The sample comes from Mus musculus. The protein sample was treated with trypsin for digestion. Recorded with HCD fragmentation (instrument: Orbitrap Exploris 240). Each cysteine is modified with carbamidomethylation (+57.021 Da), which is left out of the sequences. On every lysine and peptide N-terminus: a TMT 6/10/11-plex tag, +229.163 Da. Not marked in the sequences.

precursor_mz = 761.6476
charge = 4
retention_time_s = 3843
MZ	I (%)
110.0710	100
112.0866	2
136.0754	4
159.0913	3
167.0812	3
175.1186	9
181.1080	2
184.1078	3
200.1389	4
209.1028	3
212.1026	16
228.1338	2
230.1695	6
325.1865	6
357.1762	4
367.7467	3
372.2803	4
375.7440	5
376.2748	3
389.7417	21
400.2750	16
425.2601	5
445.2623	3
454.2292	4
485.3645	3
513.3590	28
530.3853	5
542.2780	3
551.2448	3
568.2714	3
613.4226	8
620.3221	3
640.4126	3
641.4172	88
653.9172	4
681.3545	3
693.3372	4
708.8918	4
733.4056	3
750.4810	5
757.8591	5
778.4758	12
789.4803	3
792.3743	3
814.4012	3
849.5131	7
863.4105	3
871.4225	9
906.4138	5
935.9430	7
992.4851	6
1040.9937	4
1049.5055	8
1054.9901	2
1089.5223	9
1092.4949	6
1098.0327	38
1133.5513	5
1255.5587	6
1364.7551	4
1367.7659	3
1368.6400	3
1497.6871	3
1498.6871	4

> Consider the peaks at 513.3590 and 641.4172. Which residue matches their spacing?
For a gap of 128.0582, the match is glutamine (Q), with residue mass 128.0586.

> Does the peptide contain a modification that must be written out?
The answer is no.

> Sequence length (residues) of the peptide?
Peptide length = 23 residues.

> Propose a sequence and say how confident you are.
GIIQHAPNLENIELYWNSYNNRR (near certain, 99%)

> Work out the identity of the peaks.
m/z 110.0710: imm H
m/z 641.4172: b4
m/z 1098.0327: y17 2+
m/z 513.3590: b3
m/z 389.7417: b5 2+
m/z 400.2750: b2
m/z 212.1026: int. PN
m/z 778.4758: b5
m/z 1089.5223: y17-NH3 2+
m/z 175.1186: y1
m/z 871.4225: y13 2+
m/z 1049.5055: y16 2+
m/z 613.4226: a4
m/z 849.5131: b6
m/z 935.9430: y14 2+
m/z 992.4851: y15 2+
m/z 1255.5587: y9-NH3
m/z 1092.4949: y8-NH3
m/z 325.1865: int. PNL
m/z 230.1695: whole tag
m/z 750.4810: a5
m/z 425.2601: b6 2+
m/z 757.8591: y11 2+
m/z 906.4138: y7-NH3
m/z 1133.5513: y18 2+
m/z 693.3372: y10 2+
m/z 454.2292: int. PNLE
m/z 136.0754: imm Y
m/z 1040.9937: y16-NH3 2+
m/z 200.1389: int. NL-CO
m/z 357.1762: int. NLE
m/z 372.2803: a2
m/z 708.8918: b11 2+
m/z 1498.6871: y11-NH3 13C
m/z 209.1028: int. HA
m/z 1497.6871: y11-NH3
m/z 1368.6400: y10-NH3
m/z 159.0913: imm W
m/z 792.3743: y6-NH3
m/z 568.2714: int. PNLEN
m/z 814.4012: y12 2+
m/z 485.3645: a3
m/z 542.2780: y4-NH3
m/z 445.2623: y3
m/z 184.1078: int. PN-CO
m/z 681.3545: int. PNLENI
m/z 112.0866: imm R-NH3
m/z 181.1080: int. HA-CO
m/z 228.1338: int. NL

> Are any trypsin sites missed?
1, C-terminal to R22.

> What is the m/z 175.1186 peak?
The ion y1 gives the peak at m/z 175.1186; it corresponds to the last residue (R), charge 1+.

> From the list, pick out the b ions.
b2, b3, b4, b5, b6 and b11.